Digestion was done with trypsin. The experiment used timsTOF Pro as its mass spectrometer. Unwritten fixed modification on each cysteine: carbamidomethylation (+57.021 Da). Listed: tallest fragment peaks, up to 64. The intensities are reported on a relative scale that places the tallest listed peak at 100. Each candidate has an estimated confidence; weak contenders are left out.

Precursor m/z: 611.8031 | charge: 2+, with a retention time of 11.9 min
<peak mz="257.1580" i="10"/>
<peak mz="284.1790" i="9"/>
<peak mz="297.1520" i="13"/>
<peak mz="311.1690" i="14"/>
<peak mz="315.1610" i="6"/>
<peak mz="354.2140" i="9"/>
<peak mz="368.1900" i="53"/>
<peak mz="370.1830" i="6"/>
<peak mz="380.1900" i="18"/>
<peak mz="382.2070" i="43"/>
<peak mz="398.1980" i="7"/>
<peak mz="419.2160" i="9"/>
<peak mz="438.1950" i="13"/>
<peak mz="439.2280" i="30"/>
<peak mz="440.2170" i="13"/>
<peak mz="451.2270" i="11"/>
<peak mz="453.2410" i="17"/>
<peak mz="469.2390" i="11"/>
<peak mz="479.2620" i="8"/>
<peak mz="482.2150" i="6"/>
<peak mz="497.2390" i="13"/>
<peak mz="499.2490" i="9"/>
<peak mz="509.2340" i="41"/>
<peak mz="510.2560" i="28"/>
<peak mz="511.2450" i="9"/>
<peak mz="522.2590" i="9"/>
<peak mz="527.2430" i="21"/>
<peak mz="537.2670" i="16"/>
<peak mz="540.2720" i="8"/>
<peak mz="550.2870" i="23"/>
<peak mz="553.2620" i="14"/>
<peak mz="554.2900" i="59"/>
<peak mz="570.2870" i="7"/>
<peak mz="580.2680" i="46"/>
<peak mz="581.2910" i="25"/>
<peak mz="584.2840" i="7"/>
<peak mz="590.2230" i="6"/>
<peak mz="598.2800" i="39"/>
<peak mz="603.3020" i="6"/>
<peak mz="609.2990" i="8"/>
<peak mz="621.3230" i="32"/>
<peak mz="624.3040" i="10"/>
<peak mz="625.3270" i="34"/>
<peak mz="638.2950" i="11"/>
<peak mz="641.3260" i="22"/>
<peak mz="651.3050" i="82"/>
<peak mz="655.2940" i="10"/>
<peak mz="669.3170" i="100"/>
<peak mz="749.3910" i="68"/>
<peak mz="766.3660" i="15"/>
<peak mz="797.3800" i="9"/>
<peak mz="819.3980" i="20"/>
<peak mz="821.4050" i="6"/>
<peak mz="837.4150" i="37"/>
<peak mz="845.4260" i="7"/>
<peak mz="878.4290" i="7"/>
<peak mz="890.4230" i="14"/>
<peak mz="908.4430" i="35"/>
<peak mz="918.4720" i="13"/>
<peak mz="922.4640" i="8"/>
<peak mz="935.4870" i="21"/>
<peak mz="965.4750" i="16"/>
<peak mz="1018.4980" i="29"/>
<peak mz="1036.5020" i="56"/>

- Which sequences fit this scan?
  1. ESAPAAAAPAAQPA | 99%

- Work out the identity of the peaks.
  y3-H2O at 297.1520, internal APAA at 311.1690, y3 at 315.1610, y4-H2O at 368.1900, internal PAAAA at 382.2070, b5-H2O at 438.1950, internal PAAAAP at 479.2620, a6 at 499.2490, b6-H2O at 509.2340, b6 at 527.2430, y6-NH3 at 537.2670, y6 at 554.2900, a7 at 570.2870, b7-H2O at 580.2680, b7 at 598.2800, y7 at 625.3270, a8 at 641.3260, b8-H2O at 651.3050, b8 at 669.3170, b9 at 766.3660, b10-H2O at 819.3980, y10-NH3 at 821.4050, b11 at 908.4430, y11 at 935.4870, b12-H2O at 1018.4980, b12 at 1036.5020

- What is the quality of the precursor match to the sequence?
  From the calculated m/z, 611.8068, an error of -6.0 ppm follows.

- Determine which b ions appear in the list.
  b6, b7, b8, b9, b11 and b12.